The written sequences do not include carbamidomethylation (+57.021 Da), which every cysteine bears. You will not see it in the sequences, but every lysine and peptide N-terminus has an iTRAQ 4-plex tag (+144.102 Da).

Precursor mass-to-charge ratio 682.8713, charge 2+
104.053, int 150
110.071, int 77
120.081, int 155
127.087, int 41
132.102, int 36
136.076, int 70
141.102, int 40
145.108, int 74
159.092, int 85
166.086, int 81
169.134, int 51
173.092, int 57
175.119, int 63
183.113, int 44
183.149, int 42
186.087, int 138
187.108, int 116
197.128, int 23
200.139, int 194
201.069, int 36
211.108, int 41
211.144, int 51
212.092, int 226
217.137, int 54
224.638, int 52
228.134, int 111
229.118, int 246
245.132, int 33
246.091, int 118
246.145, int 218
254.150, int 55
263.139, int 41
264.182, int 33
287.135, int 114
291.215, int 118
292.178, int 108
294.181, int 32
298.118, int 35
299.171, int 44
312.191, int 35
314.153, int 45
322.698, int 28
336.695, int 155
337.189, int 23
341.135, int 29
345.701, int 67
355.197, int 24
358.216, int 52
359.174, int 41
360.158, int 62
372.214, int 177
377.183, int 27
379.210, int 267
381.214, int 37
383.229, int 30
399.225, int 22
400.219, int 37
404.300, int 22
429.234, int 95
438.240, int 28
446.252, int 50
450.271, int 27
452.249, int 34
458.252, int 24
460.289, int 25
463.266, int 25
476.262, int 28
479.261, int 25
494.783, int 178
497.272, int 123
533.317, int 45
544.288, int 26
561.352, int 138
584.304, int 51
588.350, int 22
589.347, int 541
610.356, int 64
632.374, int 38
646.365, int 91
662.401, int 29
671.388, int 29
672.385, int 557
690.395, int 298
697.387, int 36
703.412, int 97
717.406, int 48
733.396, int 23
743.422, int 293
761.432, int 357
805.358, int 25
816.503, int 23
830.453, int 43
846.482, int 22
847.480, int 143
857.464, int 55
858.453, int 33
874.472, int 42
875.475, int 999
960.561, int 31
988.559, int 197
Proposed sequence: FSPLTANLMNL - 99%
Elemental formula: C59[13C]3H101N14[15N]O17S; Backbone bonds with an ion: 10 of 10; Protein's organism: Mus musculus; Measured neutral mass: 1363.728 Da; Peptide ends: one end was not made by the enzyme
Annotated peaks: 104.053 -> immonium M, 120.081 -> immonium F, 132.102 -> y1, 145.108 -> intact tag, 173.092 -> internal TA, 183.149 -> internal PL-CO, 186.087 -> internal AN, 211.144 -> internal PL, 217.137 -> internal LM-CO, 228.134 -> y2-H2O, 229.118 -> y2-NH3, 245.132 -> internal LM, 246.091 -> internal MN, 246.145 -> y2, 264.182 -> a1, 287.135 -> internal TAN, 292.178 -> b1, 294.181 -> internal PLT-H2O, 299.171 -> internal ANL, 312.191 -> internal PLT, 359.174 -> y3-H2O, 360.158 -> y3-NH3, 377.183 -> y3, 379.210 -> b2, 383.229 -> internal PLTA, 399.225 -> internal SPLT, 400.219 -> internal LTAN, 458.252 -> b3-H2O, 476.262 -> b3, 497.272 -> internal PLTAN, 561.352 -> a4, 589.347 -> b4, 610.356 -> internal PLTANL, 662.401 -> a5, 672.385 -> b5-H2O, 690.395 -> b5, 743.422 -> b6-H2O, 761.432 -> b6, 847.480 -> a7, 857.464 -> b7-H2O, 858.453 -> b7-NH3, 875.475 -> b7, 960.561 -> a8, 988.559 -> b8

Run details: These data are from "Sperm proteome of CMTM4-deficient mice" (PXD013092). Organism: Mus musculus. Sample details: material: sperm; itraq mix: Cmtm4 knockout and wild type. The sample was digested using trypsin. Tandem mass spectra were obtained on Q Exactive.